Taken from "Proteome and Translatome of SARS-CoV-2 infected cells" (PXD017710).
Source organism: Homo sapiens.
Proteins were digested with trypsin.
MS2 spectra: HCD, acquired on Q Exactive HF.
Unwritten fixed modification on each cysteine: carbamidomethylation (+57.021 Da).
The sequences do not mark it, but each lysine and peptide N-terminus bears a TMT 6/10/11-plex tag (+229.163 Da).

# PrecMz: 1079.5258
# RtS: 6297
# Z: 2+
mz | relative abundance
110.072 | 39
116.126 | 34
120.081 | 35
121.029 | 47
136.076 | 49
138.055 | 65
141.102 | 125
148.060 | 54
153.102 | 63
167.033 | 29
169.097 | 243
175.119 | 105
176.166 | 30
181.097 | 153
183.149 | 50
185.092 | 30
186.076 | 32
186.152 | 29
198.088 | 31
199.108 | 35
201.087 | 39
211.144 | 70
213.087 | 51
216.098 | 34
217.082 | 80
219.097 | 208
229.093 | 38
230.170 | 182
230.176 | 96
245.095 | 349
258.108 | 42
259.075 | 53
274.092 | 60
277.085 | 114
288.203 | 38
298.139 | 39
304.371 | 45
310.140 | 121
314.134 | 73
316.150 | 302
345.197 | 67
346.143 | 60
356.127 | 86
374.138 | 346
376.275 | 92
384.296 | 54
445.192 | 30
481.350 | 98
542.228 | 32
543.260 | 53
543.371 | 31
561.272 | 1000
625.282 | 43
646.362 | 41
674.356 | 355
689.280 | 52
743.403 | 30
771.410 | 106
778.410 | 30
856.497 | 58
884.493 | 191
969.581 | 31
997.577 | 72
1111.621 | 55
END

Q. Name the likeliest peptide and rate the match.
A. DTDIPLLNTQEPM(+15.99)EPAE
Est. probability: 99%

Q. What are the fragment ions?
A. 141.102 is int(PA-CO), 148.060 is y1, 169.097 is int(PA), 183.149 is int(IP-CO), 198.088 is int(NT-H2O), 201.087 is y2-H2O, 211.144 is int(IP), 216.098 is int(NT), 217.082 is int(TD), 219.097 is y2, 230.170 is whole tag, 245.095 is int(PM(+15.99)), 258.108 is int(QE), 259.075 is int(M(+15.99)E-H2O), 277.085 is int(M(+15.99)E), 298.139 is y3-H2O, 316.150 is y3, 345.197 is b1, 356.127 is int(EPM(+15.99)-H2O), 374.138 is int(EPM(+15.99)), 445.192 is y4, 542.228 is int(PM(+15.99)EPA), 543.260 is b3-H2O, 561.272 is b3, 625.282 is y6-CH4SO, 646.362 is a4, 674.356 is b4, 689.280 is y6, 771.410 is b5, 856.497 is a6, 884.493 is b6, 969.581 is a7, 997.577 is b7, 1111.621 is b8

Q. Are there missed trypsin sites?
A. None present.

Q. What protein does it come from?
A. CUB domain-containing protein 1 (CDCP1, Q9H5V8), residues 820 to 836.